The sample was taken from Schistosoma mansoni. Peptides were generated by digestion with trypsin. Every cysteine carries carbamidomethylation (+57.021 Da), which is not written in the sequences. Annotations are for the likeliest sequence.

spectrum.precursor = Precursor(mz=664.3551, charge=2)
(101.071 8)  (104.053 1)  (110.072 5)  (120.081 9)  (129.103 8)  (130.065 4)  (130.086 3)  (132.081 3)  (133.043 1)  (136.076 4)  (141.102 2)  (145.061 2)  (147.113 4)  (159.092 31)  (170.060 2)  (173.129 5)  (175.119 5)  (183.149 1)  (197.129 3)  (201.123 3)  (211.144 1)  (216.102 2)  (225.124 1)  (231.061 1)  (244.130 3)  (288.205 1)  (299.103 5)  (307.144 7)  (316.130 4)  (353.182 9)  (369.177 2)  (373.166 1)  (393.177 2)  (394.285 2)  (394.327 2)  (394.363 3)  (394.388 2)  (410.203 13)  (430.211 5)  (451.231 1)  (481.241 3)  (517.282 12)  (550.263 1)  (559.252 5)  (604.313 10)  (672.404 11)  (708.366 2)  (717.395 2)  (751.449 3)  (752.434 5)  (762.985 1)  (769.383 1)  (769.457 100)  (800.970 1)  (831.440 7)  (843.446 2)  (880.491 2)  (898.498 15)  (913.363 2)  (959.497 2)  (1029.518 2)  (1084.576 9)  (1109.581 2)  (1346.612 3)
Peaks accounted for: 175.119 y1 +R | 288.205 y2 +L | 672.404 y6 | 769.457 y7 +P | 898.498 y8 +E | 1084.576 y9 +W | 145.061 b2 +SG | 244.130 b3 +V | 430.211 b4 +W | 559.252 b5 +E | 751.449 y7-H2O | 752.434 y7-NH3 | 880.491 y8-H2O | 173.129 int(VT-CO) | 201.123 int(VT) | 316.130 int(WE) | 159.092 imm W
Best hit: SGVWEPPSVTLR
Confidence: 0.99
Theoretical neutral mass: 1326.6932 Da
Precursor mass error: +1.8 ppm
Intensity explained: 56%
Bonds covered: 7 of 11
Observed mass: 1326.696 Da
Residues whose order the peaks leave open: S1-G2, P7-T10